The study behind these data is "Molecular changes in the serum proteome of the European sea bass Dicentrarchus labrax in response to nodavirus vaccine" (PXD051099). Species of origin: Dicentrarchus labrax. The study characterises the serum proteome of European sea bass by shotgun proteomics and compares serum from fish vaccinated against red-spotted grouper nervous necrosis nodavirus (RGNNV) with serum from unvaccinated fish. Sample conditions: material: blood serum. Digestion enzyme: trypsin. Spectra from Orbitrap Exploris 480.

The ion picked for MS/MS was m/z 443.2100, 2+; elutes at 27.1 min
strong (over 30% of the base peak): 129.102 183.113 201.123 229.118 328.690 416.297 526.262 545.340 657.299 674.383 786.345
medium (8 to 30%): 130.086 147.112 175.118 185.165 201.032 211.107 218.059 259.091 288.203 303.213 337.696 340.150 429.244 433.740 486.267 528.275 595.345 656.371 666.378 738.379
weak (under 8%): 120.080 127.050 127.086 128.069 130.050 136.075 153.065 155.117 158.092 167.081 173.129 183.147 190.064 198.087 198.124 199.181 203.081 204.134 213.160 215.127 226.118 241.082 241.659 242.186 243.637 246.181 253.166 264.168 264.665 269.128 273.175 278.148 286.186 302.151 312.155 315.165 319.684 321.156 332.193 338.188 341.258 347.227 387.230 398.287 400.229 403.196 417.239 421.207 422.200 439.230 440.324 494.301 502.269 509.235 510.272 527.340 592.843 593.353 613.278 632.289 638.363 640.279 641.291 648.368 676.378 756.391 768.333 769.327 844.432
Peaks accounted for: y1 at 175.12 | y3 at 439.23 | y4 at 526.26 | y5 at 657.30 | y6 at 786.35 | b2 at 229.12 | y1-NH3 at 158.09 | y2-NH3 at 321.16 | y3-NH3 at 422.20 | y4-NH3 at 509.24 | y5-NH3 at 640.28 | y6-H2O at 768.33 | b2-H2O at 211.11 | a2 at 201.12 | Imm-Y at 136.08
Leading candidate: VEMSTYR
Estimated confidence: very high
Other candidates: none close
PTMs: none; Elemental formula: C37H60N10O13S; Calculated monoisotopic mass: 884.4062 Da; Mass error: -0.9 ppm; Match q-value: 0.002; Species: Dicentrarchus labrax; Cleavage: one end was not made by the enzyme